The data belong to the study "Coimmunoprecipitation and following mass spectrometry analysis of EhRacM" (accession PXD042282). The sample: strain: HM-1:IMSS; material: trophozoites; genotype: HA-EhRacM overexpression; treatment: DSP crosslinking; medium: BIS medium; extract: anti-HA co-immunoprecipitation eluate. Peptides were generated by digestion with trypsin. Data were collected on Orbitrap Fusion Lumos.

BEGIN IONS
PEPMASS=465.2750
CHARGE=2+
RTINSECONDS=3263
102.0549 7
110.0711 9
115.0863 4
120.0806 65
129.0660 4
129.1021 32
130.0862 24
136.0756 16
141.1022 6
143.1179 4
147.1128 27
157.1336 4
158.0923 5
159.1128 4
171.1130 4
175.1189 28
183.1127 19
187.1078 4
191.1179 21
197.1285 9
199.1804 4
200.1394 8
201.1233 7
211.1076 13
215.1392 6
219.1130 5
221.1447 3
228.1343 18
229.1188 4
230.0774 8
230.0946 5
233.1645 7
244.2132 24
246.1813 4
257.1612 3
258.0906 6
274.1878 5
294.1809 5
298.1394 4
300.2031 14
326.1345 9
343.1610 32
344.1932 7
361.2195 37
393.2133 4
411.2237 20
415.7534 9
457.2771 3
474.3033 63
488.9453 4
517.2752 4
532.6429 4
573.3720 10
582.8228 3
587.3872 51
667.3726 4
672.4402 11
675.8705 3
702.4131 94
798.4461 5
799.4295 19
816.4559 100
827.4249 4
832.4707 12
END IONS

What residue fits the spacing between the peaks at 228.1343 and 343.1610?
Gap: 115.0267 | Match: aspartate (D) | Residue mass: 115.0269

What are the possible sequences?
INDLLSVR
Confidence: 0.99

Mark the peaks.
175.1189 -> y1, 274.1878 -> y2, 361.2195 -> y3, 474.3033 -> y4, 587.3872 -> y5, 702.4131 -> y6, 816.4559 -> y7, 228.1343 -> b2, 343.1610 -> b3, 158.0923 -> y1-17, 257.1612 -> y2-17, 344.1932 -> y3-17, 457.2771 -> y4-17, 798.4461 -> y7-18, 799.4295 -> y7-17, 211.1076 -> b2-17, 326.1345 -> b3-17, 200.1394 -> a2, 159.1128 -> SV-28 internal, 183.1127 -> LS-18 internal, 187.1078 -> SV internal, 201.1233 -> LS internal, 229.1188 -> DL internal, 230.0774 -> ND internal